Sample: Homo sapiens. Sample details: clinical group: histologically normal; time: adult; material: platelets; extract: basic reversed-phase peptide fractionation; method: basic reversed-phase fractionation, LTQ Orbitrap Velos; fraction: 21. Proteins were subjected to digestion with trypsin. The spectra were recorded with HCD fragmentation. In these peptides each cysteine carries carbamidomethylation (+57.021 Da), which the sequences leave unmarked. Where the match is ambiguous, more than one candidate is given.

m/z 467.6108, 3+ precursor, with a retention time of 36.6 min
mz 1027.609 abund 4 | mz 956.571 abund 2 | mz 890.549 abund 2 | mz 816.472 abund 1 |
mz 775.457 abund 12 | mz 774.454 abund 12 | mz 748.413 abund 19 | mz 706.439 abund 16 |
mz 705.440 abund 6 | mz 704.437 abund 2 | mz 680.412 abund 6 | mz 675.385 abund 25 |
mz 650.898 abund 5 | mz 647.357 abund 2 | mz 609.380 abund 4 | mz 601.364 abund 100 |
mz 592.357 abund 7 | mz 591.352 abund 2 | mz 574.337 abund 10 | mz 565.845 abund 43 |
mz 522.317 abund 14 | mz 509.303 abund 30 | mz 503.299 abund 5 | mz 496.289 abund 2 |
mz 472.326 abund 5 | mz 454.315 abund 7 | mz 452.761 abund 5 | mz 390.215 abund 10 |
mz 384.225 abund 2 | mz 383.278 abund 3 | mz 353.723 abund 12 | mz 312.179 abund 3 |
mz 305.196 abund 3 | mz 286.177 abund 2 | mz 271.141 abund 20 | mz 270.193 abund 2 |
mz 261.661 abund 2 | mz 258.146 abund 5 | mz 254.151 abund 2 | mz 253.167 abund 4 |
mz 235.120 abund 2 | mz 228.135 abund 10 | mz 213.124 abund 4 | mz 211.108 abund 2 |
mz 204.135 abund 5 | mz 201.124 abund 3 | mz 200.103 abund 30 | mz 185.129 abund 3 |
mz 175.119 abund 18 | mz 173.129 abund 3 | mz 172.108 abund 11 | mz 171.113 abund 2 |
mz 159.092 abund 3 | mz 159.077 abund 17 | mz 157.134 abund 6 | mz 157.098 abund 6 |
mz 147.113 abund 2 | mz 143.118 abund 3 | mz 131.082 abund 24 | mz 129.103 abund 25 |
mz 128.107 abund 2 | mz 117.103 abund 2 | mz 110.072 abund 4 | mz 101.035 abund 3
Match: [+43.0058]-GVALLRPEPLHR
Est. probability: 99%
Also possible: none in contention
Mods: carbamylation on the N-terminus
Formula: C62H105N21O16
Precursor error: +4.1 ppm
Intensity explained: 56%
Backbone bonds with an ion: 9 of 11
Source protein: Phosphatidylserine lipase ABHD16A (ABHD16A, O95870)
Protein's organism: Homo sapiens
Residues the ladder does not order: P7-E8, P9-L10
What each peak is:
| m/z | ion |
|---|---|
| 101.035 | b1 |
| 110.072 | imm(H) |
| 143.118 | int VA-CO |
| 157.134 | int AL-CO |
| 171.113 | int VA |
| 172.108 | a2 |
| 175.119 | y1 |
| 185.129 | int AL |
| 200.103 | b2 |
| 261.661 | y4²⁺ |
| 270.193 | int LR |
| 271.141 | b3 |
| 312.179 | y2 |
| 383.278 | int LLR |
| 384.225 | b4 |
| 452.761 | y7²⁺ |
| 454.315 | int ALLR |
| 496.289 | int LRPE |
| 509.303 | y8²⁺ |
| 522.317 | y4 |
| 565.845 | y9²⁺ |
| 592.357 | y10-H2O²⁺ |
| 601.364 | y10²⁺ |
| 650.898 | y11²⁺ |
| 748.413 | y6 |